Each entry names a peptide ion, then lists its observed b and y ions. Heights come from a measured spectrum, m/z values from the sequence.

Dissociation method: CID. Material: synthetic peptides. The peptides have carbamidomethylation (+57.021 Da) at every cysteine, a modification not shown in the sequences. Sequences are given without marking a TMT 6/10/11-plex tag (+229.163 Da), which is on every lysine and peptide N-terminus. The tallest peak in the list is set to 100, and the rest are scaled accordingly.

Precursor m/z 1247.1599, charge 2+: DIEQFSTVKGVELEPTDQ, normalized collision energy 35
1017.562: 100.0 [b14++]
1174.125: 87.0 [b17++]
896.498: 31.0 [b12++]
953.040: 16.0 [b13++]
954.002: 11.0 [y15++]
831.373: 10.0 [y7]
1506.857: 10.0 [b9]
460.204: 7.0 [y4]
715.382: 7.0 [b4]
753.932: 7.0 [b9++]
1344.721: 7.0 [y10]
1662.947: 7.0 [b11]
587.324: 6.0 [b3]
782.443: 6.0 [b10++]
862.451: 6.0 [b5]
1116.612: 6.0 [b16++]
1149.599: 6.0 [b8]
949.483: 4.0 [b6]
1905.073: 4.0 [b13]
1050.531: 3.0 [b7]
1066.088: 3.0 [b15++]
1631.869: 3.0 [y13]
1791.989: 3.0 [b12]
458.281: 2.0 [b2]
930.441: 2.0 [y8]
987.463: 2.0 [y9]
1443.789: 2.0 [y11]
1544.837: 2.0 [y12]
1563.878: 2.0 [b10]
1778.937: 2.0 [y14]
1075.065: 1.0 [y17++]
1906.996: 1.0 [y15]

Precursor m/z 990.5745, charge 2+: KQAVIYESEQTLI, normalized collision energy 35
868.485: 100.0 [b11++]
817.961: 89.9 [b10++]
925.027: 48.1 [b12++]
645.895: 20.3 [b7++]
885.592: 19.0 [b4]
753.932: 17.7 [b9++]
1290.782: 12.7 [b7]
998.676: 11.4 [b5]
689.411: 8.9 [b8++]
1161.740: 8.9 [b6]
1506.857: 7.6 [b9]
581.373: 6.3 [b6++]
786.524: 5.1 [b3]
587.428: 3.8 [b1]
1377.814: 3.8 [b8]
715.487: 2.5 [b2]
1634.915: 2.5 [b10]
603.335: 1.3 [y5]
819.409: 1.3 [y7]

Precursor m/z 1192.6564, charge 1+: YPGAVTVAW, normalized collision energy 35
988.567: 100.0 [b8]
917.529: 80.0 [b7]
800.430: 42.0 [y8]
818.461: 41.0 [b6]
717.413: 31.0 [b5]
618.345: 20.0 [b4]
393.234: 14.0 [b1]
547.308: 5.0 [b3]
490.286: 1.0 [b2]

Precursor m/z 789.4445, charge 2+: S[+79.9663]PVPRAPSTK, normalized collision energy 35
985.599: 100.0 [y7]
1181.720: 75.0 [y9]
601.810: 73.0 [b9++]
591.364: 67.0 [y9++]
593.290: 61.0 [b3]
732.445: 60.0 [y5]
397.169: 33.0 [b1]
661.408: 32.0 [y4]
376.276: 25.0 [y1]
690.343: 16.0 [b4]
846.444: 14.0 [b5]
917.481: 12.0 [b6]
477.323: 8.0 [y2]
493.303: 8.0 [y7++]
459.244: 7.0 [b6++]
551.286: 7.0 [b8++]
564.355: 6.0 [y3]
542.837: 5.0 [y8++]
888.546: 5.0 [y6]
444.777: 4.0 [y6++]
1202.613: 4.0 [b9]
494.221: 3.0 [b2]
507.770: 3.0 [b7++]
1014.534: 3.0 [b7]
1101.566: 3.0 [b8]
366.726: 2.0 [y5++]
423.725: 2.0 [b5++]
1084.668: 2.0 [y8]

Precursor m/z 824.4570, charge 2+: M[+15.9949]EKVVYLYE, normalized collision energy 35
669.399: 100.0 [b7++]
750.930: 75.0 [b8++]
612.857: 56.0 [b6++]
531.325: 24.0 [b5++]
1061.643: 8.0 [b5]
481.791: 7.0 [b4++]
1142.666: 7.0 [y7]
311.124: 5.0 [y2]
1224.706: 4.0 [b6]
962.575: 3.0 [b4]
1271.708: 3.0 [y8]
506.248: 2.0 [b2]
587.271: 2.0 [y4]
863.506: 2.0 [b3]
1337.790: 2.0 [b7]
424.208: 1.0 [y3]
686.340: 1.0 [y5]

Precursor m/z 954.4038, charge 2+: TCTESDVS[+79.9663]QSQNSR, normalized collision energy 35
923.398: 100.0 [b6]
719.343: 33.0 [y6]
721.339: 28.0 [b4]
1022.466: 26.0 [b7]
591.284: 18.0 [y5]
886.341: 16.0 [y7]
985.410: 16.0 [y8]
808.371: 9.0 [b5]
592.296: 8.0 [b3]
1187.469: 7.0 [y10]
376.194: 5.0 [y3]
789.299: 5.0 [y13++]
491.249: 4.0 [b2]
504.252: 4.0 [y4]
1646.657: 3.0 [b12]
331.218: 2.0 [b1]
709.283: 2.0 [y12++]
1100.437: 2.0 [y9]
1317.523: 2.0 [b9]
1417.559: 2.0 [y12]
1189.465: 1.0 [b8]
1316.511: 1.0 [y11]
1532.614: 1.0 [b11]